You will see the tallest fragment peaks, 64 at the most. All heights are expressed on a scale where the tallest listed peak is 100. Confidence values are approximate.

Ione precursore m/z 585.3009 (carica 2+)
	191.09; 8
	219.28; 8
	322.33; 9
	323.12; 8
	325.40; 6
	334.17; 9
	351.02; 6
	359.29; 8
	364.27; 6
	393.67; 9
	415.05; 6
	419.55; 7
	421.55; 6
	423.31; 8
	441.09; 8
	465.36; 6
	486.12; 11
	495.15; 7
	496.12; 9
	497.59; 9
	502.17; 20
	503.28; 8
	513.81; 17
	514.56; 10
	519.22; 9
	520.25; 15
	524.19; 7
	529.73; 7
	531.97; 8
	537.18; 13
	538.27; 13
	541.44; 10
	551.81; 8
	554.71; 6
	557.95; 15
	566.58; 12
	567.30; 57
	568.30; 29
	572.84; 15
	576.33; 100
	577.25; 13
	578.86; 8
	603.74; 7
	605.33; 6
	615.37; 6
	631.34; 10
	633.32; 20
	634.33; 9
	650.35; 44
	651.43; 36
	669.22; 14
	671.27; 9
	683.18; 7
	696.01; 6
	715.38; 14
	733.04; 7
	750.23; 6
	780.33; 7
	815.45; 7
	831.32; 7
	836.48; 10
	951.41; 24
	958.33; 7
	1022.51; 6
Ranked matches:
1. AFDSVLNTFR 0.99
PTMs: none; Molecular formula: C53H80N14O16; Bonds covered: 5 of 9; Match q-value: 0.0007; Neutral mass: 1168.587 Da; Residues the ladder does not order: A1-F2, S4-V5, T8-R10
Interpreted peaks:
	191.09; 8 [a2]
	219.28; 8 [unknown]
	322.33; 9 [unknown]
	323.12; 8 [unknown]
	325.40; 6 [unknown]
	334.17; 9 [b3]
	351.02; 6 [unknown]
	359.29; 8 [unknown]
	364.27; 6 [unknown]
	393.67; 9 [unknown]
	415.05; 6 [unknown]
	419.55; 7 [unknown]
	421.55; 6 [unknown]
	423.31; 8 [y3]
	441.09; 8 [unknown]
	465.36; 6 [unknown]
	486.12; 11 [unknown]
	495.15; 7 [unknown]
	496.12; 9 [unknown]
	497.59; 9 [unknown]
	502.17; 20 [b5-H2O]
	503.28; 8 [b5-H2O iso1]
	513.81; 17 [unknown]
	514.56; 10 [unknown]
	519.22; 9 [y4-H2O]
	520.25; 15 [b5]
	524.19; 7 [unknown]
	529.73; 7 [unknown]
	531.97; 8 [unknown]
	537.18; 13 [y4]
	538.27; 13 [unknown]
	541.44; 10 [unknown]
	551.81; 8 [unknown]
	554.71; 6 [unknown]
	557.95; 15 [unknown]
	566.58; 12 [unknown]
	567.30; 57 [unknown]
	568.30; 29 [unknown]
	572.84; 15 [unknown]
	576.33; 100 [precursor-H2O(2+)]
	577.25; 13 [unknown]
	578.86; 8 [unknown]
	603.74; 7 [unknown]
	605.33; 6 [a6]
	615.37; 6 [b6-H2O]
	631.34; 10 [unknown]
	633.32; 20 [b6]
	634.33; 9 [b6 iso1]
	650.35; 44 [y5]
	651.43; 36 [unknown]
	669.22; 14 [unknown]
	671.27; 9 [unknown]
	683.18; 7 [unknown]
	696.01; 6 [unknown]
	715.38; 14 [unknown]
	733.04; 7 [unknown]
	750.23; 6 [unknown]
	780.33; 7 [unknown]
	815.45; 7 [unknown]
	831.32; 7 [b8-NH3]
	836.48; 10 [y7]
	951.41; 24 [y8]
	958.33; 7 [unknown]
	1022.51; 6 [unknown]

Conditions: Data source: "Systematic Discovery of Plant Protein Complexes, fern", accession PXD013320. Species of origin: Ceratopteris richardii. Conditions of this sample: run type: fraction series; material: frond extract; extract: native extract, size exclusion chromatography. The proteins underwent trypsin digestion. Run on Orbitrap Fusion. The fragment scans are low resolution (about ±0.5 m/z).